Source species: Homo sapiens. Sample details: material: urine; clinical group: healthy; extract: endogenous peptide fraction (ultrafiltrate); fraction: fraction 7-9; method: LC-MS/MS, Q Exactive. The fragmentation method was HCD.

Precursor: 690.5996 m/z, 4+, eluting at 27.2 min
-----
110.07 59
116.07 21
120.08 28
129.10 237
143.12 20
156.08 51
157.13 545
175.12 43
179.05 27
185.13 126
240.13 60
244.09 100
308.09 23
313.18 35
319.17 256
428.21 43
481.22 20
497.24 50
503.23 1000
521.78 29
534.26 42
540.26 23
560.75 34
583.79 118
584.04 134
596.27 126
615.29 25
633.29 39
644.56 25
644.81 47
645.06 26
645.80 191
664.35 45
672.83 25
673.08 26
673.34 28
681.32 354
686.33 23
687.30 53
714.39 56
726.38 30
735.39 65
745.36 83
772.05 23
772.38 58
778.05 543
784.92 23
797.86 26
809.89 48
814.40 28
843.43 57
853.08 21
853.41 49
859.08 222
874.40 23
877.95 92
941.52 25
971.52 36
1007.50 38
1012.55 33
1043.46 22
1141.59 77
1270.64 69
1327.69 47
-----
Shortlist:
1. AIQDPRLFAEEKAVADTRDQADGSR	almost certain
Molecular formula: C115H187N37O42 | Theoretical neutral mass: 2758.3634 Da | Intensity explained: 77% | Protein: Polymeric immunoglobulin receptor (PIGR, P01833) | Protein positions: 598-622
Fragment matches: 120.08 -> immonium F; 157.13 -> a2; 175.12 -> y1; 185.13 -> b2; 244.09 -> internal-QD; 313.18 -> b3; 319.17 -> y3; 428.21 -> b4; 497.24 -> y14+++; 503.23 -> y9++; 540.26 -> y15+++; 560.75 -> y10++; 596.27 -> y11++; 633.29 -> y6; 644.56 -> y23++++; 644.81 -> y23++++ M+1; 645.06 -> y23++++ M+2; 645.80 -> y12++; 672.83 -> y24++++; 673.08 -> y24++++ M+1; 673.34 -> y24++++ M+2; 681.32 -> y13++; 714.39 -> internal-PRLFAE; 726.38 -> b13-H2O++; 735.39 -> b13++; 745.36 -> y14++; 778.05 -> y21+++; 784.92 -> b14++; 809.89 -> y15++; 814.40 -> b22+++; 859.08 -> y23+++; 874.40 -> y16++; 877.95 -> b16++; 941.52 -> b8; 1012.55 -> b9; 1141.59 -> b10; 1270.64 -> b11